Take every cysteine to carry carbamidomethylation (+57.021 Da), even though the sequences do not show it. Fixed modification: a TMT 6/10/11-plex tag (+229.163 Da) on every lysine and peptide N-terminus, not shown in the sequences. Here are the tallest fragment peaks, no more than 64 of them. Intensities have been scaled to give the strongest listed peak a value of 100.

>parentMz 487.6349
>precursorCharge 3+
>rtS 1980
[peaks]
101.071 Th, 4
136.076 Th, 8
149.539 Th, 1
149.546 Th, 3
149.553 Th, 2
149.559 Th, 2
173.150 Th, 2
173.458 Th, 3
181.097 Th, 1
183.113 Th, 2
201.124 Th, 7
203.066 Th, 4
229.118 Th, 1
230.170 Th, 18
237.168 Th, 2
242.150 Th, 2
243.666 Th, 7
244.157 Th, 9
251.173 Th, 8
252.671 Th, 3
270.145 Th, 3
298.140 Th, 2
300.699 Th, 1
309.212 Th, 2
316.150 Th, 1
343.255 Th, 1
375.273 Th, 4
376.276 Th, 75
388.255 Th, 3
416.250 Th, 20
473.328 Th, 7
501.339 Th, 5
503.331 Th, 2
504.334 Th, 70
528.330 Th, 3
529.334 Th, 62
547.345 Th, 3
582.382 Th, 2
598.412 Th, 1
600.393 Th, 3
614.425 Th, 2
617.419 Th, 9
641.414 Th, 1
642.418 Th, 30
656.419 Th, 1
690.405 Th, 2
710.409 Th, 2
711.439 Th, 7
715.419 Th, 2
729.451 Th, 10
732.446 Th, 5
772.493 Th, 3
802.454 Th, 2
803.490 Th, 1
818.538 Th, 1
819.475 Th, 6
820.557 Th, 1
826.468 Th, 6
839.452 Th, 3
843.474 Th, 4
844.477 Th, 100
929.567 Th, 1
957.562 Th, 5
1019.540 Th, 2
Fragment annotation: 844.48: b5, 376.28: y1, 504.33: y2, 230.17: cleaved tag, 244.16: y2-NH3++, 617.42: y3, 826.47: b5-H2O, 957.56: b6, 101.07: imm(Q), 252.67: y2++, 600.39: y3-NH3, 242.15: int. LQ, 309.21: y3++, 929.57: a6, 300.70: y3-NH3++, 343.26: b1
Match: LPQEFLQK
Conf.: moderate, 75%
Runners-up: another sequence or form [very weak, 25%]
Neutral mass: 1459.883 Da

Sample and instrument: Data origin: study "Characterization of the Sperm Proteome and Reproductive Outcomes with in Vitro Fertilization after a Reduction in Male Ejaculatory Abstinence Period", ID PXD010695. The biological material was derived from Homo sapiens. Sample details: material: sperm from semen; clinical group: normal. Digested with trypsin. Acquired on Orbitrap Fusion with HCD.